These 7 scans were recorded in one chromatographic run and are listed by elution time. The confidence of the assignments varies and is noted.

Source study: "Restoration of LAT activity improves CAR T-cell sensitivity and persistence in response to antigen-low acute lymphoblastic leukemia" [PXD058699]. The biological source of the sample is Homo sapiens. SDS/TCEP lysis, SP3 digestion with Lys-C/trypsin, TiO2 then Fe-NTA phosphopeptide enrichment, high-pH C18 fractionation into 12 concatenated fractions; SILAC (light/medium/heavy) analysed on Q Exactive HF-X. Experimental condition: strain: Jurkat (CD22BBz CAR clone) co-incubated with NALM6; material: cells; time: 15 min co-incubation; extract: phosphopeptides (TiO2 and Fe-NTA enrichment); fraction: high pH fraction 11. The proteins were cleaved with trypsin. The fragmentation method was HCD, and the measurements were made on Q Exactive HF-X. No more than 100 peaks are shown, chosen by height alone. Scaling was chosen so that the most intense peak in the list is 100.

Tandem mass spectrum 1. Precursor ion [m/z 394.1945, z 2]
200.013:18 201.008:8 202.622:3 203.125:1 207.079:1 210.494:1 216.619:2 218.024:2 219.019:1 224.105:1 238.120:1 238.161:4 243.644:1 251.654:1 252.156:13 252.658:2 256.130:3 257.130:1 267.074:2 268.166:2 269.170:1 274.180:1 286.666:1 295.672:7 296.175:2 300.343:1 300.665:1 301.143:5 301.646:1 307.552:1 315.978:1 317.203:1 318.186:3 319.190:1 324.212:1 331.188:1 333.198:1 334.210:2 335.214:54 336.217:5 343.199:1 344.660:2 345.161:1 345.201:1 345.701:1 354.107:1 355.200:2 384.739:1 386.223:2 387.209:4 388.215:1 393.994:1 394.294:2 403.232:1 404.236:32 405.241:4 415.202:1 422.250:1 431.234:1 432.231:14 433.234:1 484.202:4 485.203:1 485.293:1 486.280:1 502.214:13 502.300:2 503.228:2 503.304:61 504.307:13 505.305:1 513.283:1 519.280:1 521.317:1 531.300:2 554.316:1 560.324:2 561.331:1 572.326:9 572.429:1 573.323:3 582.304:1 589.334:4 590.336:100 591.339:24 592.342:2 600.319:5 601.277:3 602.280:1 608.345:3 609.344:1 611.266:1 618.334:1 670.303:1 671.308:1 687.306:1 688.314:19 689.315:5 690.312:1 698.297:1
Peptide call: VSVS[+79.9663]PGR[+6.0201]
Probability: 99%
PTMs: phosphorylation on S4 and a heavy SILAC label on R7; Molecular formula: C23[13C]6H53N10O13P; Mass error: +1.5 ppm; Explained intensity: 77%
Fragment matches: 202.622 = y4-H3PO4++, 203.125 = y4-H3PO4++ iso1, 238.161 = y2, 252.156 = y5-H3PO4++, 252.658 = y5-H3PO4++ iso1, 267.074 = internal VS[+79.9663], 268.166 = b3-H2O, 269.170 = b3-H2O iso1, 295.672 = y6-H3PO4++, 296.175 = y6-H3PO4++ iso1, 301.143 = y5++, 301.646 = y5++ iso1, 317.203 = y3-H2O, 318.186 = y3-NH3, 319.190 = y3-NH3 iso1, 335.214 = y3, 336.217 = y3 iso1, 344.660 = y6++, 345.161 = y6++ iso1, 354.107 = internal SVS[+79.9663], 355.200 = b4-H3PO4, 404.236 = y4-H3PO4, 405.241 = y4-H3PO4 iso1, 484.202 = y4-H2O, 485.203 = y4-H2O iso1, 502.214 = y4, 503.304 = y5-H3PO4, 504.307 = y5-H3PO4 iso1, 590.336 = y6-H3PO4, 591.339 = y6-H3PO4 iso1, 592.342 = y6-H3PO4 iso2, 601.277 = y5, 602.280 = y5 iso1, 670.303 = y6-H2O, 671.308 = y6-H2O iso1, 688.314 = y6, 689.315 = y6 iso1, 690.312 = y6 iso2

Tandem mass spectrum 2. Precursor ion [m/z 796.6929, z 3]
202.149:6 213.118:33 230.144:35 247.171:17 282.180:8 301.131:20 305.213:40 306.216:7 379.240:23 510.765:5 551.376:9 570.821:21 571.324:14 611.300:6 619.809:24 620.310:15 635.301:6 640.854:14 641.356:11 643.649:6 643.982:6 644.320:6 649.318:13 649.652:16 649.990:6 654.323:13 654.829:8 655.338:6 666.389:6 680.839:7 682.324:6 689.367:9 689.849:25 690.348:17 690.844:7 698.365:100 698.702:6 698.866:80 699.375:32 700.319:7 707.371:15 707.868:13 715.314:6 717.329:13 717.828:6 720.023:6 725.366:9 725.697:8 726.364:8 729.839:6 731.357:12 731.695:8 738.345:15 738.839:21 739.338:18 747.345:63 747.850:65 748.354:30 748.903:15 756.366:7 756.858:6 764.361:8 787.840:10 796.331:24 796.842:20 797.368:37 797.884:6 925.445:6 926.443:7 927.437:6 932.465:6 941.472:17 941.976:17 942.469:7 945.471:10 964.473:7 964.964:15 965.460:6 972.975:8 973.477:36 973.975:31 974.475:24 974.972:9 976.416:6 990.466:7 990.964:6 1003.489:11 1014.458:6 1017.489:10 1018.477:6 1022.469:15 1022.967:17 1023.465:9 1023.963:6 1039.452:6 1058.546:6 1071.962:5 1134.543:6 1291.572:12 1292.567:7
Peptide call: NK[+4.0251]PPM[+15.9949]ELDLNS[+79.9663]S[+79.9663]SEDNK[+4.0251]PGK[+4.0251]
Probability: 35%
Also possible: NK[+4.0251]PPM[+15.9949]ELDLNSS[+79.9663]S[+79.9663]EDNK[+4.0251]PGK[+4.0251] - 35%; NK[+4.0251]PPM[+15.9949]ELDLNS[+79.9663]SS[+79.9663]EDNK[+4.0251]PGK[+4.0251] - 25%
Fragment matches for the first candidate: 230.144 = b2-NH3, 247.171 = b2, 305.213 = y3, 306.216 = y3 iso1, 551.376 = y5, 700.319 = b6-NH3, 945.471 = b8, 1022.469 = y18-H3PO4++, 1022.967 = y18-H3PO4++ iso1, 1023.465 = y18-H3PO4++ iso2, 1023.963 = y18-H3PO4++ iso3, 1058.546 = b9

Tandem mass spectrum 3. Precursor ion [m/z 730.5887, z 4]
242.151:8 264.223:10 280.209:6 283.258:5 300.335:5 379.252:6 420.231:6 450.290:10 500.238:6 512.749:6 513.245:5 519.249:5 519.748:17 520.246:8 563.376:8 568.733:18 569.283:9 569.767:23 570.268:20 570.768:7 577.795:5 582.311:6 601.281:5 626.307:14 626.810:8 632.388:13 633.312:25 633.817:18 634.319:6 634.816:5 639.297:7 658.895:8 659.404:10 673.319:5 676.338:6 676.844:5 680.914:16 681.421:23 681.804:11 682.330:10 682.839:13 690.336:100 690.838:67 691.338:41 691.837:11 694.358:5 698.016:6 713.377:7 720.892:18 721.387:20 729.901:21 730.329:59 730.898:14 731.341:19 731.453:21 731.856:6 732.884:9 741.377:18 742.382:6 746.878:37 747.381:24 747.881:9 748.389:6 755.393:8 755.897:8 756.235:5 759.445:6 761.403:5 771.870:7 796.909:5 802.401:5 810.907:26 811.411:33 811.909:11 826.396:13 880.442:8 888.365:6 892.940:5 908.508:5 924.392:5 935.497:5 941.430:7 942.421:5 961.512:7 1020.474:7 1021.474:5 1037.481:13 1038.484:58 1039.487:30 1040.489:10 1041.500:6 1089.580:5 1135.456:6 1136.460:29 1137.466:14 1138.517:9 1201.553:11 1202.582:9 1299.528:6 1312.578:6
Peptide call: AGIPQHHPPMAQNLQYPDDS[+79.9663]DDEK[+4.0251]K[+4.0251]
Probability: 99%
PTMs: phosphorylation on S20, a SILAC label on K24 and a SILAC label on K25; Molecular formula: C121H176[2H]8N35O45PS; Mass error: +3.8 ppm; Explained intensity: 53%
Fragment matches: 242.151 = b3, 283.258 = y2, 500.238 = internal PQHH, 519.748 = y9-H3PO4++, 520.246 = y9-H3PO4++ iso1, 568.733 = y9++, 569.283 = b11++, 601.281 = y10-H3PO4++, 633.312 = b12++, 633.817 = b12++ iso1, 634.319 = b12++ iso2, 634.816 = b12++ iso3, 639.297 = internal PPMAQN, 690.336 = b13++, 690.838 = b13++ iso1, 691.338 = b13++ iso2, 691.837 = b13++ iso3, 741.377 = b7, 742.382 = b7 iso1, 746.878 = b14++, 747.381 = b14++ iso1, 747.881 = b14++ iso2, 748.389 = b14++ iso3, 802.401 = b15-NH3++, 810.907 = b15++, 811.411 = b15++ iso1, 811.909 = b15++ iso2, 826.396 = y7-H3PO4, 941.430 = y8-H3PO4, 1038.484 = y9-H3PO4, 1039.487 = y9-H3PO4 iso1, 1040.489 = y9-H3PO4 iso2, 1041.500 = y9-H3PO4 iso3, 1136.460 = y9, 1137.466 = y9 iso1, 1201.553 = y10-H3PO4, 1299.528 = y10

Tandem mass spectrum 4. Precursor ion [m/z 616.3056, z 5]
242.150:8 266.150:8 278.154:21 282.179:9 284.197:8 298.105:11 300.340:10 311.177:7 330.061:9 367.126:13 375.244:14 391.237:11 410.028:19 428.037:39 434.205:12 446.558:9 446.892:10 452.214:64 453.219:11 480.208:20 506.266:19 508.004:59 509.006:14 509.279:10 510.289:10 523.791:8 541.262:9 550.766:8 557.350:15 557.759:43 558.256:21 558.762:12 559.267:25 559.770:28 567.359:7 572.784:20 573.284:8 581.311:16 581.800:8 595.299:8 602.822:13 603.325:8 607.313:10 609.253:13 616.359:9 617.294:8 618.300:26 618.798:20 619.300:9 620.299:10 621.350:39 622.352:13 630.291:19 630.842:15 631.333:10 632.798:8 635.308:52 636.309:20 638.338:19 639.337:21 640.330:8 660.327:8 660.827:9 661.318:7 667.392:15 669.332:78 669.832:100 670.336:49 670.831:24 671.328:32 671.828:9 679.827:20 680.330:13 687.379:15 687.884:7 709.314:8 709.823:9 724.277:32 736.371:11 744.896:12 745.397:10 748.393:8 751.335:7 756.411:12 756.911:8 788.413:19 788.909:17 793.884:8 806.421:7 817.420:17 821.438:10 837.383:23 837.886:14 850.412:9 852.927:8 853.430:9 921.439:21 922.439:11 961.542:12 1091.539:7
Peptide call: LGIAVIHGEAQDAESDLVDGR[+6.0201]HS[+79.9663]PPM[+15.9949]VR[+6.0201]
Probability: 90%
PTMs: a heavy SILAC label on R21, phosphorylation on S23, oxidation on M26 and a heavy SILAC label on R28; Molecular formula: C114[13C]12H206N39O46PS; Mass error: +2.5 ppm; Explained intensity: 22%
Fragment matches: 284.197 = b3, 311.177 = y5++, 523.791 = y9-H3PO4++, 557.350 = y5-CH4SO, 572.784 = y9++, 573.284 = y9++ iso1, 581.311 = y10-H3PO4++, 602.822 = b12++, 603.325 = b12++ iso1, 621.350 = y5, 622.352 = y5 iso1, 630.291 = y10++, 630.842 = y11-H3PO4++, 638.338 = b13++, 679.827 = y11++, 680.330 = y11++ iso1, 687.379 = y12-H3PO4++, 687.884 = y12-H3PO4++ iso1, 736.371 = y12++, 744.896 = y13-H3PO4++, 745.397 = y13-H3PO4++ iso1, 788.413 = y14-H3PO4++, 788.909 = y14-H3PO4++ iso1, 793.884 = y13++, 852.927 = y15-H3PO4++, 853.430 = y15-H3PO4++ iso1, 961.542 = b10

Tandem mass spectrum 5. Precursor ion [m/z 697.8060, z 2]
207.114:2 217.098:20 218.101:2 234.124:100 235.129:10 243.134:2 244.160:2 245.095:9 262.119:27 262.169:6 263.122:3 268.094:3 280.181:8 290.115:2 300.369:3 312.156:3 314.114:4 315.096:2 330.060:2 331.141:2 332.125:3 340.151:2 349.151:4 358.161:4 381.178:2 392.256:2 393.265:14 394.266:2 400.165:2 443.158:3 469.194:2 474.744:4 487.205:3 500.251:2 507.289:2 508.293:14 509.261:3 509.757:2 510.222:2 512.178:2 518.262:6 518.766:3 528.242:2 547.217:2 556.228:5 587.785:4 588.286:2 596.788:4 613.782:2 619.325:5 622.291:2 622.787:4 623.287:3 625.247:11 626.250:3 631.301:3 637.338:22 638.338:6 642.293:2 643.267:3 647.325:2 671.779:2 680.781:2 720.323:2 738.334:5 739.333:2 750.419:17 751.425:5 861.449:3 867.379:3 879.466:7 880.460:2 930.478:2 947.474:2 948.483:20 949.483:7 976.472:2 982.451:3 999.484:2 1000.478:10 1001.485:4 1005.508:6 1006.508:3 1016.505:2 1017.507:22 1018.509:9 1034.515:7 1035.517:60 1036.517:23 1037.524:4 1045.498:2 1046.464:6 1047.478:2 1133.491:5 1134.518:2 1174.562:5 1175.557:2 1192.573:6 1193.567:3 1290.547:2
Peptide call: NFSS[+79.9663]EIEDLEK[+4.0251]
Probability: 99%
PTMs: phosphorylation on S4 and a SILAC label on K11; Molecular formula: C56H84[2H]4N13O26P; Mass error: +1.6 ppm; Explained intensity: 64%
Fragment matches: 234.124 = a2, 235.129 = a2 iso1, 243.134 = internal EI, 245.095 = b2-NH3, 262.119 = b2, 262.169 = y2-H2O, 263.122 = b2 iso1, 280.181 = y2, 331.141 = b3-H2O, 332.125 = b3-NH3, 340.151 = internal IED-H2O, 349.151 = b3, 358.161 = internal IED, 393.265 = y3, 394.266 = y3 iso1, 474.744 = y8-H3PO4++, 487.205 = internal EIED, 508.293 = y4, 518.262 = y9-H3PO4++, 518.766 = y9-H3PO4++ iso1, 547.217 = b5-H3PO4, 619.325 = y5-H2O, 637.338 = y5, 638.338 = y5 iso1, 750.419 = y6, 751.425 = y6 iso1, 861.449 = y7-H2O, 879.466 = y7, 948.483 = y8-H3PO4, 949.483 = y8-H3PO4 iso1, 1035.517 = y9-H3PO4, 1036.517 = y9-H3PO4 iso1, 1037.524 = y9-H3PO4 iso2, 1046.464 = y8, 1133.491 = y9

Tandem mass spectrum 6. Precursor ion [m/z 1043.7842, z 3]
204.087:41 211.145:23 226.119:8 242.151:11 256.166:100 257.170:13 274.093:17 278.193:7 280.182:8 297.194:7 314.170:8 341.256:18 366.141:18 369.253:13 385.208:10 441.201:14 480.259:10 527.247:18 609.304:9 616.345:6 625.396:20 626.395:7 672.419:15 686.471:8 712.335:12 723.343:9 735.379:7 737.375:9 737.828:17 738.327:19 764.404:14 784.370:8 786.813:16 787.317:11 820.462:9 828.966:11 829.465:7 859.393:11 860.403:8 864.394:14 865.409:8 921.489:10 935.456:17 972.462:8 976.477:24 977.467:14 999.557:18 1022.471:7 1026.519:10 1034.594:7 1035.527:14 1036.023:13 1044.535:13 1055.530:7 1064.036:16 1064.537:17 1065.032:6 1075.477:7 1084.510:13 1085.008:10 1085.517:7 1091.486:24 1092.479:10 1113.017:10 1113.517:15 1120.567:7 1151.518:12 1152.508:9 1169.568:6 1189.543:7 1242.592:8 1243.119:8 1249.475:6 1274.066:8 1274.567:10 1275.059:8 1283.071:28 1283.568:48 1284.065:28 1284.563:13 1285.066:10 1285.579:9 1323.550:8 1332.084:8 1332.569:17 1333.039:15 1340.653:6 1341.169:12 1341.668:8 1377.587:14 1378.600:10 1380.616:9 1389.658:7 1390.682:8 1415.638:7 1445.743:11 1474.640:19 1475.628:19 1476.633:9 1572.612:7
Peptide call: AALIPGGLSDGQFYS[+79.9663]PPESEAGS[+79.9663]EEAEEK[+4.0251]
Probability: 50%
Also possible: AALIPGGLS[+79.9663]DGQFYSPPESEAGS[+79.9663]EEAEEK[+4.0251] - 25%; AALIPGGLSDGQFYS[+79.9663]PPES[+79.9663]EAGSEEAEEK[+4.0251] - 5%
Fragment matches for the first candidate: 256.166 = b3, 257.170 = b3 iso1, 280.182 = y2, 341.256 = a4, 369.253 = b4, 480.259 = y4, 527.247 = internal PGGLSD, 609.304 = y5, 737.828 = y14-H3PO4++, 738.327 = y14-H3PO4++ iso1, 786.813 = y14++, 787.317 = y14++ iso1, 864.394 = y8-H3PO4, 1151.518 = y11-H3PO4, 1249.475 = y11, 1377.587 = y13-H3PO4, 1378.600 = y13-H3PO4 iso1, 1390.682 = b14, 1474.640 = y14-H3PO4, 1572.612 = y14

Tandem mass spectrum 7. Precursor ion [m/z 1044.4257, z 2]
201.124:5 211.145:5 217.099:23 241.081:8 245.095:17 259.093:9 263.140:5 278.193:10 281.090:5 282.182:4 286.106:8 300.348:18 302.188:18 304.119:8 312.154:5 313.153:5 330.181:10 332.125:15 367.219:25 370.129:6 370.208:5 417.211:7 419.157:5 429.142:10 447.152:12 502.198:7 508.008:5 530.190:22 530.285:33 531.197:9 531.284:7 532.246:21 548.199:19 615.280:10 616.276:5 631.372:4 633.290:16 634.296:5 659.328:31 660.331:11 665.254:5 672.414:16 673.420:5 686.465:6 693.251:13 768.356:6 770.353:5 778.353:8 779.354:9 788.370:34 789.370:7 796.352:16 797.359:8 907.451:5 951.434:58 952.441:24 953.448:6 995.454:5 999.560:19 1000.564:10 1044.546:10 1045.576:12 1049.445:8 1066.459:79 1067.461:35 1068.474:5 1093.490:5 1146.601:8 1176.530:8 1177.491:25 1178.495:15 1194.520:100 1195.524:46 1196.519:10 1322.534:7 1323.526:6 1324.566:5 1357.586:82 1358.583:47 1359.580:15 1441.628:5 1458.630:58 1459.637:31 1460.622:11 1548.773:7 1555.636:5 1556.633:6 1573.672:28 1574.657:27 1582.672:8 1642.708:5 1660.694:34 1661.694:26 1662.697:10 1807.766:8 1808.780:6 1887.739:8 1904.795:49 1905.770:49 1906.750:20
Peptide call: LS[+79.9663]FSDTYQDYEEYWR[+6.0201]
Probability: 98%
PTMs: phosphorylation on S2 and a heavy SILAC label on R15; Molecular formula: C86[13C]6H121N20O34P; Mass error: +3.6 ppm; Explained intensity: 62%
Fragment matches: 241.081 = internal EE-H2O, 259.093 = internal EE, 281.090 = b2, 330.181 = b3-H3PO4, 367.219 = y2, 417.211 = b4-H3PO4, 530.285 = y3, 531.284 = y3 iso1, 532.246 = b5-H3PO4, 633.290 = b6-H3PO4, 634.296 = b6-H3PO4 iso1, 659.328 = y4, 660.331 = y4 iso1, 770.353 = y5-H2O, 788.370 = y5, 789.370 = y5 iso1, 796.352 = b7-H3PO4, 797.359 = b7-H3PO4 iso1, 951.434 = y6, 952.441 = y6 iso1, 953.448 = y6 iso2, 1049.445 = y7-NH3, 1066.459 = y7, 1067.461 = y7 iso1, 1068.474 = y7 iso2, 1177.491 = y8-NH3, 1178.495 = y8-NH3 iso1, 1194.520 = y8, 1195.524 = y8 iso1, 1196.519 = y8 iso2, 1357.586 = y9, 1358.583 = y9 iso1, 1359.580 = y9 iso2, 1458.630 = y10, 1459.637 = y10 iso1, 1555.636 = y11-H2O, 1556.633 = y11-NH3, 1573.672 = y11, 1660.694 = y12, 1661.694 = y12 iso1, 1662.697 = y12 iso2, 1807.766 = y13, 1808.780 = y13 iso1